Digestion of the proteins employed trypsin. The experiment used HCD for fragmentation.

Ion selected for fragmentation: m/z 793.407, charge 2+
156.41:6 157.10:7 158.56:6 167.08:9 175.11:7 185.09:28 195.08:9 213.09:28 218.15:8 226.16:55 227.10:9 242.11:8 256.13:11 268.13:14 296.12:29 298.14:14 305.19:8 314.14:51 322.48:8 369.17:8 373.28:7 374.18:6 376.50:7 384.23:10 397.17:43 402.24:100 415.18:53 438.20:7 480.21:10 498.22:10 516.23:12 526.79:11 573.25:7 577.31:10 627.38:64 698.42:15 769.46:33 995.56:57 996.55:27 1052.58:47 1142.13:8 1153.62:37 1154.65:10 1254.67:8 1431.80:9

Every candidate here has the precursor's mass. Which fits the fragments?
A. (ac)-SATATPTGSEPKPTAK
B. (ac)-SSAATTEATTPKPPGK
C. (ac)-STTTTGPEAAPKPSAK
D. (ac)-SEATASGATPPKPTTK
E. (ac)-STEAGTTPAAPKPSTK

C; (ac)-STTTTGPEAAPKPSAK.

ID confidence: 99%
Matched peaks: 157.10 PS-CO internal, 167.08 PS-H2O internal, 185.09 PS internal, 213.09 b2-H2O, 218.15 y2, 226.16 PK internal, 227.10 PE internal, 256.13 TGP internal, 298.14 PEA internal, 305.19 y3, 314.14 b3-H2O, 384.23 y4-H2O, 402.24 y4, 415.18 b4-H2O, 516.23 b5-H2O, 526.79 y11 2+, 573.25 b6-H2O, 577.31 y12 2+, 627.38 y6, 698.42 y7, 769.46 y8, 995.56 y10, 1052.58 y11, 1153.62 y12, 1254.67 y13